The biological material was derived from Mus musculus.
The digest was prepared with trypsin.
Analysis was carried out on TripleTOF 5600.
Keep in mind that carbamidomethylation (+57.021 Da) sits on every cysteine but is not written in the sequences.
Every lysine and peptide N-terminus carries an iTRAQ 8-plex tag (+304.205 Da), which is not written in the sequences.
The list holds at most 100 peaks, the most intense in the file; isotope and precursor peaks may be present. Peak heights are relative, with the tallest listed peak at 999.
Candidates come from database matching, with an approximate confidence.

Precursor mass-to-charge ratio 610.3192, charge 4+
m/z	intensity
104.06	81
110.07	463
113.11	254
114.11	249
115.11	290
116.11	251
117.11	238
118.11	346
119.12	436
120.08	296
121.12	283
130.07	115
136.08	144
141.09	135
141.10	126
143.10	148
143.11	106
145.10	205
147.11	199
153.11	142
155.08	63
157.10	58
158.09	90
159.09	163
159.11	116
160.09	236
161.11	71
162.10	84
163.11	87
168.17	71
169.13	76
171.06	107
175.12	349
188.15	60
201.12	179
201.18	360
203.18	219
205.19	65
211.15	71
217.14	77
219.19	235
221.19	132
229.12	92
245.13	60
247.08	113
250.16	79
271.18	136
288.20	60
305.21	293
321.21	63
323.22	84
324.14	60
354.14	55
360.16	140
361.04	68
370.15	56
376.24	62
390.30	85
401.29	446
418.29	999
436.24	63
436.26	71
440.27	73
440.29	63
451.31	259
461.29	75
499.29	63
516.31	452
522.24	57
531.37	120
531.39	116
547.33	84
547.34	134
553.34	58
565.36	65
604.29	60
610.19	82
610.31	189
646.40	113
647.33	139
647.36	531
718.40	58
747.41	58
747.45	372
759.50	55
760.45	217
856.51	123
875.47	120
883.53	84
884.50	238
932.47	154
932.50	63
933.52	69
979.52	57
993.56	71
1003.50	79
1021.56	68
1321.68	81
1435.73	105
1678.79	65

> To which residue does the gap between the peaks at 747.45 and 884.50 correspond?
The distance between the peaks is 137.05, which fits the residue mass of histidine (H), 137.06.

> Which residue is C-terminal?
That is arginine (R).

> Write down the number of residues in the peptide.
Length: 18 residues.

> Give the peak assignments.
- y1 +R, 175.12
- y2 +I, 288.20
- y3 +L, 401.29
- y4 +D, 516.31
- y5 +M, 647.36
- y6 +L, 760.45
- y7 +D, 875.47
- y8 +G, 932.50
- y9 +A, 1003.50
- b1 +L, 418.29
- b2 +I, 531.39
- b4 +TD, 747.45
- b5 +H, 884.50
- b6 +H, 1021.56
- b8 +WN, 1321.68
- b9 +N, 1435.73
- b12 +AGD, 1678.79
- y1-17, 158.09
- y2-17, 271.18
- y4-17, 499.29
- a1, 390.30
- a5, 856.51
- internal-DL-28, 201.12
- internal-DL, 229.12
- internal-LM, 245.13
- internal-MD, 247.08
- internal-HW, 324.14
- internal-DLM, 360.16
- immonium M, 104.06
- immonium H, 110.07
- immonium W, 159.09
- intact tag, 305.21
- reporter, 113.11
- reporter, 114.11
- reporter, 115.11
- reporter, 116.11
- reporter, 117.11
- reporter, 118.11
- reporter, 119.12
- reporter, 121.12

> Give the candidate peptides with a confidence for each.
LITDHHWNNAGDLMDLIR
Est. probability: 0.99

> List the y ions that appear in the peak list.
y1, y2, y3, y4, y5, y6, y7, y8 and y9.